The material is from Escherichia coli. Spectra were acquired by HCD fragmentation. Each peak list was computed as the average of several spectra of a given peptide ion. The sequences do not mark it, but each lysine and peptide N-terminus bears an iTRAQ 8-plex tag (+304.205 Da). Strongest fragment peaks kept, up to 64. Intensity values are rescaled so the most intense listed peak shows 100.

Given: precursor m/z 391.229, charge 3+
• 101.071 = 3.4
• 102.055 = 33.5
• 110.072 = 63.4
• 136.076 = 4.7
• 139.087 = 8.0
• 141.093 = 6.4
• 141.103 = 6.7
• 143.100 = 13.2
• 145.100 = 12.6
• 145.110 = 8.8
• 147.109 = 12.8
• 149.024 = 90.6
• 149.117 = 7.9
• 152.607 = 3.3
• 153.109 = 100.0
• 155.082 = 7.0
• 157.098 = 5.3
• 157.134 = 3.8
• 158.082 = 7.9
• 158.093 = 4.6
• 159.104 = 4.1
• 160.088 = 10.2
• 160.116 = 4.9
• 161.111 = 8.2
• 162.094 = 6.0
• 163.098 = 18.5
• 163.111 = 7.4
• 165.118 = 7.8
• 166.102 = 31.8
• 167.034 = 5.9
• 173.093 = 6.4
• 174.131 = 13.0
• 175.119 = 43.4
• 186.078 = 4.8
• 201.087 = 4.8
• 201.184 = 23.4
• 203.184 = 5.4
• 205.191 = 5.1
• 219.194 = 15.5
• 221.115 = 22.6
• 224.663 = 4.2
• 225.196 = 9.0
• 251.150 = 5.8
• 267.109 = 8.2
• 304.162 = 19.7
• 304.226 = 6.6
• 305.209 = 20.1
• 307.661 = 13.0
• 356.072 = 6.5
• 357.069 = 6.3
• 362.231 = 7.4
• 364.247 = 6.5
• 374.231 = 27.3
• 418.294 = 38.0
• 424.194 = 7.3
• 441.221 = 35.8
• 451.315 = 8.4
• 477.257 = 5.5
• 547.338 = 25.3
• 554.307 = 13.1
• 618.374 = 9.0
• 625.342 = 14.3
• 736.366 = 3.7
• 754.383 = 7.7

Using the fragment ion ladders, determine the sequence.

Precursor (3+) at m/z 391.229: neutral mass 1170.665 Da.

With water plus a proton (19.018) as the starting point, the y ladder from the C-terminus reads:
y1 175.119: +156.101 = R
y2 304.162: +129.043 = E
y3 441.221: +137.059 = H
y4 554.307: +113.086 = L/I
y5 625.342: +71.035 = A
y6 754.383: +129.041 = E
Taking the last y ion from MH+ leaves 417.29 = L/I with the terminal +304.21

b-ion ladder, read starting at the N-terminus, from a single proton (1.007):
b1 418.294: +417.287 = L/I with the terminal +304.21
b2 547.338: +129.044 = E
b3 618.374: +71.036 = A

Matched to LEALHER, 1170.666 Da calc. The masses do not tell L from I, so that choice is not read from the ladders.

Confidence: secure
Annotated peaks: Imm-E at 102.055, Imm-H at 110.072, y1-NH3+ at 158.093, y1+ at 175.119, y3++ at 221.115, y2+ at 304.162, intact tag at 305.209, b1+ at 418.294, y3-NH3+ at 424.194, y3+ at 441.221, b2+ at 547.338, y4+ at 554.307, b3+ at 618.374, y5+ at 625.342, y6-H2O+ at 736.366, y6+ at 754.383